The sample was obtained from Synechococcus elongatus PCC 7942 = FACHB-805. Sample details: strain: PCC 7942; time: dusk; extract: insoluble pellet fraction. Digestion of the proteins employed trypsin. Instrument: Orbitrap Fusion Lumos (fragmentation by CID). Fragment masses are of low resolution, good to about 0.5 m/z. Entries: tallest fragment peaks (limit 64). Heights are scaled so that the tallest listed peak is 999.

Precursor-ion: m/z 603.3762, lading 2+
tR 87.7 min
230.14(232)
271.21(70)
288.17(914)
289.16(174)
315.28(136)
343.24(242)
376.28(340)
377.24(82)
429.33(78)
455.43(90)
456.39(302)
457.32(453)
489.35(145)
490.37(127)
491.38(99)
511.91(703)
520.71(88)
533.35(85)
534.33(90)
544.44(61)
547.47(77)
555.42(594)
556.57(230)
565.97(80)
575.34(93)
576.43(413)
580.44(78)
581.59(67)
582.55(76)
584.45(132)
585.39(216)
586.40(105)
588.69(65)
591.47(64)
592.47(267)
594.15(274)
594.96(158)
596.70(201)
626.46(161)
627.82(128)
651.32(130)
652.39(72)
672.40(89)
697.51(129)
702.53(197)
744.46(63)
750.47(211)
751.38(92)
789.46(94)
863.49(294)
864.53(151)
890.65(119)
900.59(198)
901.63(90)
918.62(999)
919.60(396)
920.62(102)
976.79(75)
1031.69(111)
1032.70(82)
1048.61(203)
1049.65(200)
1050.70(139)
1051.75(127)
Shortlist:
1. [TMT6plex]-LLVFSELR	99%
Modified residues: a TMT 6/10/11-plex tag on the N-terminus
Chemical formula: C54[13C]4H97N12[15N]O14
Bond coverage: 7 of 7
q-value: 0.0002
Neutral mass: 1204.738 Da
Order not shown by the fragments: none
Fragment ions:
271.21 y2-NH3
288.17 y2
315.28 a1
343.24 b1
456.39 b2
555.42 b3
556.57 b3 isotope
651.32 y5
652.39 y5 isotope
702.53 b4
750.47 y6
751.38 y6 isotope
789.46 b5
863.49 y7
864.53 y7 isotope
900.59 b6-H2O
901.63 b6-H2O isotope
918.62 b6
919.60 b6 isotope
1031.69 b7
1032.70 b7 isotope